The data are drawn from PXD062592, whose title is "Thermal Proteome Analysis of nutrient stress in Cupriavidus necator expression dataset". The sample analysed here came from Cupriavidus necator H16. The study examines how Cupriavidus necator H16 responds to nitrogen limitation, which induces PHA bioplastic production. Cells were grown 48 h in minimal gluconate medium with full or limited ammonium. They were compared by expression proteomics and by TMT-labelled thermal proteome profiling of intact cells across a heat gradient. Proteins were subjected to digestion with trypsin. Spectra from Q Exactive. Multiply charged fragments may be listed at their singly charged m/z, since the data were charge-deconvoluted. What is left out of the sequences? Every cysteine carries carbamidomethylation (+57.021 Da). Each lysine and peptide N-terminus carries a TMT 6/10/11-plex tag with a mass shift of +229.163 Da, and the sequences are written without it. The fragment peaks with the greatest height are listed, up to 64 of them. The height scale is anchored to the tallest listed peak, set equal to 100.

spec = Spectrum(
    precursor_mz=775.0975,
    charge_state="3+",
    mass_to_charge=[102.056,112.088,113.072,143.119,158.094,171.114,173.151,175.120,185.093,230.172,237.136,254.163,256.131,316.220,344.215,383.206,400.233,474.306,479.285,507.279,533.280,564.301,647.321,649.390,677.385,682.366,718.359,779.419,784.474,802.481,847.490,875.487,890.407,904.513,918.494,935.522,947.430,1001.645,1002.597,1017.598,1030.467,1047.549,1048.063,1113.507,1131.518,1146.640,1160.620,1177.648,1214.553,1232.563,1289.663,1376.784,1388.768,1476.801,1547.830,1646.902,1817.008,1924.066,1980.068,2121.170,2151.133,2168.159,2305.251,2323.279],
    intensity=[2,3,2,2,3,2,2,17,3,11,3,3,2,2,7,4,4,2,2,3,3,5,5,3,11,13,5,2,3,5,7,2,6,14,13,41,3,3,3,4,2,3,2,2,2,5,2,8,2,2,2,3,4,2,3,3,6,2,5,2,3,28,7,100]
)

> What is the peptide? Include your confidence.
NYGLVAGIELEPRPGQPGAR
Confidence in the match: 99%
Not ruled out: -

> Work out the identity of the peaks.
102.06 -> immonium E | 112.09 -> immonium R-NH3 | 143.12 -> internal-GL-CO | 158.09 -> y1-NH3 | 171.11 -> internal-GL | 175.12 -> y1 | 230.17 -> intact tag | 254.16 -> internal-PR | 316.22 -> a1 | 344.22 -> b1 | 383.21 -> y4-NH3 | 400.23 -> y4 | 479.29 -> a2 | 507.28 -> b2 | 564.30 -> b3 | 649.39 -> a4 | 677.39 -> b4 | 682.37 -> y7 | 847.49 -> b6 | 904.51 -> b7 | 918.49 -> y9-NH3 | 935.52 -> y9 | 1017.60 -> b8 | 1146.64 -> b9 | 1160.62 -> y11-NH3 | 1177.65 -> y11 | 1289.66 -> y12-NH3 | 1388.77 -> b11 | 1476.80 -> y14 | 1547.83 -> y15 | 1646.90 -> y16 | 1817.01 -> y18 | 1924.07 -> b16 | 1980.07 -> y19 | 2323.28 -> parent